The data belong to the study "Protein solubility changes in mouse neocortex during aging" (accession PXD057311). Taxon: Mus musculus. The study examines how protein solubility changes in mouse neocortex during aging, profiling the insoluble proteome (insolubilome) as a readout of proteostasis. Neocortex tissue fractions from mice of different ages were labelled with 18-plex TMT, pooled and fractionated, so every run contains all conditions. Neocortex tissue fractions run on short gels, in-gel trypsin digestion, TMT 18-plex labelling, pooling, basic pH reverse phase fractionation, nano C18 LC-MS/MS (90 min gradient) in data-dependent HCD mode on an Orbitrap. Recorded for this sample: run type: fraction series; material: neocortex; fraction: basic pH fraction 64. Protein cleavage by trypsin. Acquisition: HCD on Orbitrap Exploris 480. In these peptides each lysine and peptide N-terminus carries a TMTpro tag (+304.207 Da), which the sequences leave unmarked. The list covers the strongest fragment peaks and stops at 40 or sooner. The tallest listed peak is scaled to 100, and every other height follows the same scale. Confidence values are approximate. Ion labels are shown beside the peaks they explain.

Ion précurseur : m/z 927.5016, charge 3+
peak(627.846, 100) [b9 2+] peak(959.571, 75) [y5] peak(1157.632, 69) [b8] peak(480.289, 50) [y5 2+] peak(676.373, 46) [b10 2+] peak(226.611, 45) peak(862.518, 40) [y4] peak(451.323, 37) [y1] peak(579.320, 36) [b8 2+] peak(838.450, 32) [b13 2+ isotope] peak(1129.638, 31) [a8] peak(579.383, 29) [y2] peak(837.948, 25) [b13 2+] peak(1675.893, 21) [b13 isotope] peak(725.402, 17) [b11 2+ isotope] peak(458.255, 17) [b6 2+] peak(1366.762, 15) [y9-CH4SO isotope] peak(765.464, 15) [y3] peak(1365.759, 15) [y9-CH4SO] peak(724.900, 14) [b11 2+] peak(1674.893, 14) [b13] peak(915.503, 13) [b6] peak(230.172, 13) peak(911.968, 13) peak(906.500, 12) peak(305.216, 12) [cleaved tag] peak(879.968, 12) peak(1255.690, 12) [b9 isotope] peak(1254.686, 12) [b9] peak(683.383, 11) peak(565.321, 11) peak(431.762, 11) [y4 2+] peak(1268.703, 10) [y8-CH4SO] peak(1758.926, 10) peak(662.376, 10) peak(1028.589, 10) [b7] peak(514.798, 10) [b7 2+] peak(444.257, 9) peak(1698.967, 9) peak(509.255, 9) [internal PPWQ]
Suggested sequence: GGRPNEIEPPPPEM[Oxidation]PPWQK (confidence 99%)
Elemental formula: C113[13C]14H196N28[15N]4O35S
Calculated mass: 2779.4613 Da
Precursor error: +7.8 ppm
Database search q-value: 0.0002
Residues the ladder does not order: G1-E6, P12-E13